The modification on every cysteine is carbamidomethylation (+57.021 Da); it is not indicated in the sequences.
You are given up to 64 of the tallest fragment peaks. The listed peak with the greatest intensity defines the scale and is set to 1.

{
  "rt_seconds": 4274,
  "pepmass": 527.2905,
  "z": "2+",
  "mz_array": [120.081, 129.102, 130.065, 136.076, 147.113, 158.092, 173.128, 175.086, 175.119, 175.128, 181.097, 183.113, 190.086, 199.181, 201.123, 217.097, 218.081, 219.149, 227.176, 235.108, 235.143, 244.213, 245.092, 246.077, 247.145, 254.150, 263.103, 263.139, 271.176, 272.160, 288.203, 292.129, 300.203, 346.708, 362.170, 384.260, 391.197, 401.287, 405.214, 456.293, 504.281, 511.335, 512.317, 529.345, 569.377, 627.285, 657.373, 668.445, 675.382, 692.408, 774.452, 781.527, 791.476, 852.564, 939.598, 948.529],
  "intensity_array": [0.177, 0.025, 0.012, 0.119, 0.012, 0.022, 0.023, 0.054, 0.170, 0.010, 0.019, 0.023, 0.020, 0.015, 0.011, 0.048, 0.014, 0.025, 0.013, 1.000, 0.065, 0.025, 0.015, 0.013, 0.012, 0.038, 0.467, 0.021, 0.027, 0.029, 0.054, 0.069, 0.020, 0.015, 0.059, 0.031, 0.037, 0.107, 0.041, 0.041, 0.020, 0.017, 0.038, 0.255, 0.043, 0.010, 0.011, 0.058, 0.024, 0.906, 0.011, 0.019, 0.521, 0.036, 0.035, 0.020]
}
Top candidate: DFVYQLIR
Confidence: 99%
Calculated mass: 1052.5655 Da; Intensity explained: 87%; Cleavages seen: 6 of 7; Source protein: START domain-containing protein (EHI_178560, C4LUS2); Order not fixed by the main ion series: D1-F2
Explained peaks: 120.081 F immonium | 136.076 Y immonium | 158.092 y1-NH3 | 175.119 y1 | 199.181 int LI-CO | 219.149 int FV-CO | 227.176 int LI | 235.108 a2 | 235.143 int VY-CO | 245.092 b2-H2O | 247.145 int FV | 263.103 b2 | 263.139 int VY | 271.176 y2-NH3 | 288.203 y2 | 292.129 int YQ | 346.708 y5++ | 362.170 b3 | 384.260 y3-NH3 | 391.197 int VYQ | 401.287 y3 | 405.214 int YQL | 504.281 int VYQL | 511.335 y4-H2O | 512.317 y4-NH3 | 529.345 y4 | 675.382 y5-NH3 | 692.408 y5 | 774.452 y6-NH3 | 791.476 y6

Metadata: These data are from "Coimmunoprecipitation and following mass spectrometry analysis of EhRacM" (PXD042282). The origin of the sample is Entamoeba histolytica HM-1:IMSS. Sample conditions: strain: HM-1:IMSS; material: trophozoites; genotype: HA-EhRacM overexpression; treatment: DSP crosslinking; medium: BIS medium; extract: anti-HA co-immunoprecipitation eluate. Proteins were cut into peptides with trypsin. The measurements were made on Orbitrap Fusion Lumos.